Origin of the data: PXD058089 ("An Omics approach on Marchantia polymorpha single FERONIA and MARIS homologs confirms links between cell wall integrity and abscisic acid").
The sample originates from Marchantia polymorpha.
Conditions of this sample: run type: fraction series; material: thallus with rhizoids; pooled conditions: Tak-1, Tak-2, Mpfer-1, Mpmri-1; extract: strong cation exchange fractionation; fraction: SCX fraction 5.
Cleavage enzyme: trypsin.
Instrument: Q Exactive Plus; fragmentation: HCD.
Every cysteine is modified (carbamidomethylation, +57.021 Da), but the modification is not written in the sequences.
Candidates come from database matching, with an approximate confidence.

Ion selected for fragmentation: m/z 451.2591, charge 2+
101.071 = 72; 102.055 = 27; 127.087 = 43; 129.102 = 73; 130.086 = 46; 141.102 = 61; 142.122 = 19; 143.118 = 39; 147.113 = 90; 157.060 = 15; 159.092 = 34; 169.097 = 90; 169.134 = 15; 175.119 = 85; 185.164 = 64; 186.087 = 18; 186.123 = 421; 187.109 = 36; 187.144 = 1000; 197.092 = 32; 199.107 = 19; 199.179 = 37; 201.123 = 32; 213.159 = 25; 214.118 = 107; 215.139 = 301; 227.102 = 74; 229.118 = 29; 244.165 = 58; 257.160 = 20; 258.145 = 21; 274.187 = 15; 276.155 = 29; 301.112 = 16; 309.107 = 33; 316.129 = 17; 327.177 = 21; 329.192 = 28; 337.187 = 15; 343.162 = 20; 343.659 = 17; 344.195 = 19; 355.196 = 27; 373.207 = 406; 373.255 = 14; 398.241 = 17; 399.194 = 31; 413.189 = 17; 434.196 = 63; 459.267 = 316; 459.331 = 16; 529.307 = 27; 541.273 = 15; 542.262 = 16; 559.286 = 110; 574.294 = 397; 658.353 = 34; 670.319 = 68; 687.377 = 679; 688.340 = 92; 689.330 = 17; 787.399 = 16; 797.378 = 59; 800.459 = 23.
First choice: TLIDGQVR
Confidence: almost certain
Close rivals: n/a
PTMs: none
Molecular formula: C38H68N12O13
Precursor error: +0.8 ppm
Intensity explained: 53%
Order taken from the database: G5-Q6
Fragment annotation:
y1	175.12
y2	274.19
y4	459.27
y5	574.29
y6	687.38
y6^2	344.20
y7	800.46
b2	215.14
y2-17	257.16
a2	187.14
GQ internal	186.09
ID-28 internal	201.12
ID internal	229.12
DGQ internal	301.11
Q immonium	101.07
Looks chimeric with: NVEWPEK, 2+, precursor 451.22. Ions: y1 147.11, b2 214.12, y2 276.16, b3 343.16, y3 373.21, y4 559.29, y6 787.40